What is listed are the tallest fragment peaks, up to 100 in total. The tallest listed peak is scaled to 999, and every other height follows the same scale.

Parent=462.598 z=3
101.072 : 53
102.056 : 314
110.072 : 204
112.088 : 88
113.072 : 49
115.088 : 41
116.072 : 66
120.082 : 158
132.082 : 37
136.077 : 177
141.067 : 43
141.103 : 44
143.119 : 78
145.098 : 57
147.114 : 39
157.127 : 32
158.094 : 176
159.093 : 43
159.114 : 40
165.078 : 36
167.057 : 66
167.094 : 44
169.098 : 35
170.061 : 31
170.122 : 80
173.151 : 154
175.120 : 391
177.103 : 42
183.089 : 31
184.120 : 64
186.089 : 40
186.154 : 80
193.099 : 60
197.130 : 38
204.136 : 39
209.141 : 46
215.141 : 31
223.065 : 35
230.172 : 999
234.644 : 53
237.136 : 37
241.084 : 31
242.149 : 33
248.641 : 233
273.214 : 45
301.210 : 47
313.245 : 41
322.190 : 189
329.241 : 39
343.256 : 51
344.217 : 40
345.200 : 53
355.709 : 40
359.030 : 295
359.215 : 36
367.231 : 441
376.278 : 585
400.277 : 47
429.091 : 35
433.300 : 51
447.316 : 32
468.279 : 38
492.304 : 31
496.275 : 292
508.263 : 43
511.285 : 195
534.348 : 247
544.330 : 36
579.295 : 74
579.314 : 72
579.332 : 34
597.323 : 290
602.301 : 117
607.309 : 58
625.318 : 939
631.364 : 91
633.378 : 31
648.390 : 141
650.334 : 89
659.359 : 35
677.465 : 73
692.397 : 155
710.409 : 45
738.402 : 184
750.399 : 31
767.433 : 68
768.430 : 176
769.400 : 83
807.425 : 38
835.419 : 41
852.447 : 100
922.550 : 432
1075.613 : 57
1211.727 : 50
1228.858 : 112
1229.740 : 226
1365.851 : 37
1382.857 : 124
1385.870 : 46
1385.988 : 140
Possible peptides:
- [TMT6plex]-HEELNASK[TMT6plex] (98%)
Elemental formula: C54[13C]8H102N14[15N]2O19; Calculated mass: 1384.7716 Da; Cleavages seen: 6 of 7; Taxon: Cupriavidus necator; Precursor neutral mass: 1384.772 Da; Termini: one end was not made by the enzyme
Peak labels:
- 230.172: cleaved tag
- 625.318: b3
- 376.278: y1
- 367.231: b1
- 102.056: imm(E)
- 496.275: b2
- 597.323: a3
- 534.348: y3
- 248.641: b2++
- 110.072: imm(H)
- 738.402: b4
- 648.390: y4
- 852.447: b5
- 631.364: y4-NH3
- 184.120: b1++
- 607.309: b3-H2O
- 710.409: a4
- 835.419: b5-NH3
- 468.279: a2

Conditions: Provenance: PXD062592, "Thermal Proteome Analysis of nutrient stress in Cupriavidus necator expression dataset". Source species: Cupriavidus necator H16. The study examines how Cupriavidus necator H16 responds to nitrogen limitation, which induces PHA bioplastic production. Cells were grown 48 h in minimal gluconate medium with full or limited ammonium. They were compared by expression proteomics and by TMT-labelled thermal proteome profiling of intact cells across a heat gradient. Conditions of this sample: strain: H16; material: cells. Cleaved with trypsin. The spectra were recorded on Q Exactive. Note that fragments of known charge are reported as if singly charged.